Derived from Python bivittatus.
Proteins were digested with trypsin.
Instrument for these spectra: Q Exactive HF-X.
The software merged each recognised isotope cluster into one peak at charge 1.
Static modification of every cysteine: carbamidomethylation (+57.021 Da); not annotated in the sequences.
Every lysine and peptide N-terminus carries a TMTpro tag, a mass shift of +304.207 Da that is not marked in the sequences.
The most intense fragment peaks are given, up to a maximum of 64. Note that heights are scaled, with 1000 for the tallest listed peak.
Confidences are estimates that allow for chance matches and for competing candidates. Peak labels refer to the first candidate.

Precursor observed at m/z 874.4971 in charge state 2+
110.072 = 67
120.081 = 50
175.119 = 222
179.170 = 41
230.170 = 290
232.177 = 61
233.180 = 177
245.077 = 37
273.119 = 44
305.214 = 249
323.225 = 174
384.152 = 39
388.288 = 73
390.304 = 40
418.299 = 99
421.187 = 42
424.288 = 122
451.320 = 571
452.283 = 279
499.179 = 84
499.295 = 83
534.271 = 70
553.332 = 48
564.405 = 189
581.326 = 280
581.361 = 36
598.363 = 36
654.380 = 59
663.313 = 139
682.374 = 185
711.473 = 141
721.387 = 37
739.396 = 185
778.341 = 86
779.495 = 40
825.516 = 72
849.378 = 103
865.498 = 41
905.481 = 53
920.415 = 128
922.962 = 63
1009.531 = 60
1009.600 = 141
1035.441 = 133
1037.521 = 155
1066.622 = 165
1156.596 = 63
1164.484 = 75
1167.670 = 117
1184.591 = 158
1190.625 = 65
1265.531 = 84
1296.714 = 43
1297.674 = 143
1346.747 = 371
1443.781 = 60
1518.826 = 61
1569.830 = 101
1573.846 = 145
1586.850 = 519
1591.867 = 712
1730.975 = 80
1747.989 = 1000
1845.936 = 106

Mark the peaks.
* 451.320 = y1 +K
* 564.405 = y2 +L
* 711.473 = y3 +F
* 825.516 = y4 +N
* 1009.600 = y6 +PS
* 1066.622 = y7 +G
* 1167.670 = y8 +T
* 1296.714 = y9 +E
* 452.283 = b1 +F
* 581.326 = b2 +E
* 682.374 = b3 +T
* 739.396 = b4 +G
* 1037.521 = b7 +PSN
* 1184.591 = b8 +F
* 1297.674 = b9 +L
* 721.387 = b4-H2O
* 424.288 = a1
* 553.332 = a2
* 654.380 = a3
* 1009.531 = a7
* 1156.596 = a8
* 865.498 = precursor-H2O++
* 1747.989 = precursor
* 120.081 = imm(F)
* 305.214 = intact tag

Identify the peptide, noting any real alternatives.
FETGPSNFLK
Probability correct: 0.99

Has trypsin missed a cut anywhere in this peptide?
No missed cleavages.